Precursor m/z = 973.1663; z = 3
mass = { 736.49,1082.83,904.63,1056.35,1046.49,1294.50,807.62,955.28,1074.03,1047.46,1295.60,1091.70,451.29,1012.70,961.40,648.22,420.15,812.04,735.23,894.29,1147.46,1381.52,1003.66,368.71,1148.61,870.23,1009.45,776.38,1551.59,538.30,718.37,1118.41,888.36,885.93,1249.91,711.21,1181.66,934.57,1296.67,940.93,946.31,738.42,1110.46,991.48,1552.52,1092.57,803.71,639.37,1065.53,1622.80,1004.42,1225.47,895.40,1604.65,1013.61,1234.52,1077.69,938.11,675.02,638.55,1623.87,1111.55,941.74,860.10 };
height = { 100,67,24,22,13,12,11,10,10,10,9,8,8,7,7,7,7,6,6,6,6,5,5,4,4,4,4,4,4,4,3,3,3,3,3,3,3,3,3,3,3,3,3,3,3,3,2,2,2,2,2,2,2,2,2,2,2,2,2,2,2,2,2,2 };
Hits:
  (+304.21)-DPMGNNITFSGLANATDSAPTSK(+304.21), almost certain
Modified residues: an iTRAQ 8-plex tag on the N-terminus and an iTRAQ 8-plex tag on K23 | Formula: C110[13C]14H201N33[15N]2O43S | Share of listed intensity explained: 77% | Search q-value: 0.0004 | Source protein: ATP-dependent 6-phosphofructokinase subunit alpha (PFK1, P16861) | Taxon: Saccharomyces cerevisiae
Peak labels: y1 = 451.29, y2 = 538.30, y3 = 639.37, y4 = 736.49, y4^2+ = 368.71, y5 = 807.62, y6 = 894.29, y7 = 1009.45, y8 = 1110.46, y15^2+ = 885.93, b1 = 420.15, b7 = 1046.49, b8 = 1147.46, b9 = 1294.50, b10 = 1381.52, b12 = 1551.59, b12^2+ = 776.38, b13 = 1622.80, b13^2+ = 812.04, b15^2+ = 904.63, b16^2+ = 955.28, b17^2+ = 1012.70, b18^2+ = 1056.35, b19^2+ = 1091.70, y4-H2O = 718.37, y7-H2O = 991.48, b19-H2O^2+ = 1082.83, b7 13C = 1047.46, y8 13C = 1111.55, b8 13C = 1148.61, b12 13C = 1552.52

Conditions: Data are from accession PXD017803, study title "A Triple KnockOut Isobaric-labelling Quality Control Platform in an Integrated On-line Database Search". The sample comes from Saccharomyces cerevisiae. The digest was prepared with trypsin. The technique used to fragment the peptides was CID. Fragments were measured at unit resolution, so match them within 0.5 m/z.